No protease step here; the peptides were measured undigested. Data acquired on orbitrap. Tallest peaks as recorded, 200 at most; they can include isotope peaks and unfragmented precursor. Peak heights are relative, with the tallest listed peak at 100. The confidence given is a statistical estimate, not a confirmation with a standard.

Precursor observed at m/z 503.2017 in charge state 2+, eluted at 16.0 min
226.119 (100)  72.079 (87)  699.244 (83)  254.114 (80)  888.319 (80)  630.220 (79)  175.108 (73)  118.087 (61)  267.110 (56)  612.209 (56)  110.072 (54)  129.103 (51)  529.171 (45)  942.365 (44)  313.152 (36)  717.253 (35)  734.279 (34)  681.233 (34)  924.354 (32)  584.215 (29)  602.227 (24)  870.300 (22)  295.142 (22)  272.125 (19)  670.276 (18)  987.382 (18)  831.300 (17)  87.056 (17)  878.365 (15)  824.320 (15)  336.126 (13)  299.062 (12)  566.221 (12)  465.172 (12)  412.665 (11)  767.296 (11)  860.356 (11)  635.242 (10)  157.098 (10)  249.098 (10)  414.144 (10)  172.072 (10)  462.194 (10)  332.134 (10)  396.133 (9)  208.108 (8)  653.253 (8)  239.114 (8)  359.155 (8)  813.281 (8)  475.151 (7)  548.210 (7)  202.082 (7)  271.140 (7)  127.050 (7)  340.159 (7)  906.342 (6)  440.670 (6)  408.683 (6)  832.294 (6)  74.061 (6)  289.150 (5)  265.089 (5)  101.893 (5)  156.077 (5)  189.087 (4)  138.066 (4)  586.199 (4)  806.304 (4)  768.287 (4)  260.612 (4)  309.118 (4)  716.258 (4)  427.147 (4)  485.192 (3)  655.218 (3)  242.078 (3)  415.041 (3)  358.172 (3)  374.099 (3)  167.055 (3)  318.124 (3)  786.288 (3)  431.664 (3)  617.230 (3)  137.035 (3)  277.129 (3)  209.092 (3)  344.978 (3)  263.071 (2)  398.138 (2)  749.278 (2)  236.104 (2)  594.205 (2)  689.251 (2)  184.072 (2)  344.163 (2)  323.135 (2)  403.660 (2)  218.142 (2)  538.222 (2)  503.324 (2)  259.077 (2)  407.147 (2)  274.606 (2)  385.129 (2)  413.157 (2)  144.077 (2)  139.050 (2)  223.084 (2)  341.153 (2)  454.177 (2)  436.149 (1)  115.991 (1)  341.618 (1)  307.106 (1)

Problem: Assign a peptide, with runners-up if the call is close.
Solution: HEM[+15.9949]DTSNGV, probability 99%

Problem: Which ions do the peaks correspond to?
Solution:
immonium V 72.079
b6-H2O 699.244
b8 888.319
b5 630.220
y2 175.108
y1 118.087
b2 267.110
b5-H2O 612.209
immonium H 110.072
b4 529.171
b6 717.253
a5 602.227
b8-H2O 870.300
y3-NH3 272.125
b7 831.300
immonium N 87.056
b8-CH4SO 824.320
b5-CH4SO 566.221
b4-CH4SO 465.172
b7-CH4SO 767.296
y2-H2O 157.098
b2-H2O 249.098
b3 414.144
int NG 172.072
b3-H2O 396.133
b6-CH4SO 653.253
a2 239.114
y4-NH3 359.155
b7-H2O 813.281
int SN 202.082
y3-H2O 271.140
immonium T 74.061
y3 289.150
b4 2+ 265.089
int TS 189.087
y4-H2O 358.172
int M[+15.9949]D 263.071
int SN-H2O 184.072
b7-H2O 2+ 407.147
int NG-CO 144.077
b8-NH3 2+ 436.149

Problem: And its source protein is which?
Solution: Coronin-1C (CORO1C, Q9ULV4), residues 260 to 268.

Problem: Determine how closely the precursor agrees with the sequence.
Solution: That is an error of +1.9 ppm, since the calculated m/z is 503.2007.

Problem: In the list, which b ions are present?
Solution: b2, b3, b4, b5, b6, b7 and b8.